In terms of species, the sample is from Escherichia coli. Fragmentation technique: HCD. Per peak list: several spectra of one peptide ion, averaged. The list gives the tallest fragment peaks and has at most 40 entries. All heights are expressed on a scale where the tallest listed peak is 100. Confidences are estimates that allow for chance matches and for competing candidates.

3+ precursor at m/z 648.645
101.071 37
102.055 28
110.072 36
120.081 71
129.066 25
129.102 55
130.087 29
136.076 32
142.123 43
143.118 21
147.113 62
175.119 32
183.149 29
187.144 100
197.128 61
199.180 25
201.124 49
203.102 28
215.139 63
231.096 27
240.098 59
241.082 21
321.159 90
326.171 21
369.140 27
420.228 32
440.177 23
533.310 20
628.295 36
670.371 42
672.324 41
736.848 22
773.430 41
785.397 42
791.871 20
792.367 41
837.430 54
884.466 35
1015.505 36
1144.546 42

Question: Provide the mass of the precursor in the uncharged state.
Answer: That works out to 1942.913 Da: (m/z − 1.00728) × 3.

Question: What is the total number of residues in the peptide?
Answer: 16 residues long.

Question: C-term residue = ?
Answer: K = lysine.

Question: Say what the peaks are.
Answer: 147.113 (y1 +K); 321.159 (y2 +M(+43.01)); 420.228 (y3 +V); 533.310 (y4 +L); 670.371 (y5 +H); 785.397 (y6 +D); 884.466 (y7 +V); 1015.505 (y8 +M); 1144.546 (y9 +E); 736.848 (y12 2+ +EAQ); 215.139 (b2 +IT); 672.324 (b6); 129.102 (y1-H2O); 130.087 (y1-NH3); 628.295 (y10-NH3 2+); 791.871 (y13-H2O 2+); 792.367 (y13-NH3 2+); 197.128 (b2-H2O); 326.171 (b3-H2O); 187.144 (a2); 203.102 (internal TE-CO); 231.096 (internal TE); 101.071 (immonium Q); 102.055 (immonium E); 110.072 (immonium H)

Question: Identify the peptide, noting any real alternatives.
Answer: ITEQEAQEMVDHLVM(+43.01)K
Match probability: 0.99

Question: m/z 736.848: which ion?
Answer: The peak at m/z 736.848 is the ion y12 2+, which here means the last 12 residues (EAQEMVDHLVMK), charge 2+.

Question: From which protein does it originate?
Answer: Formate acetyltransferase 1 (pflB, P09373), residues 297 to 312.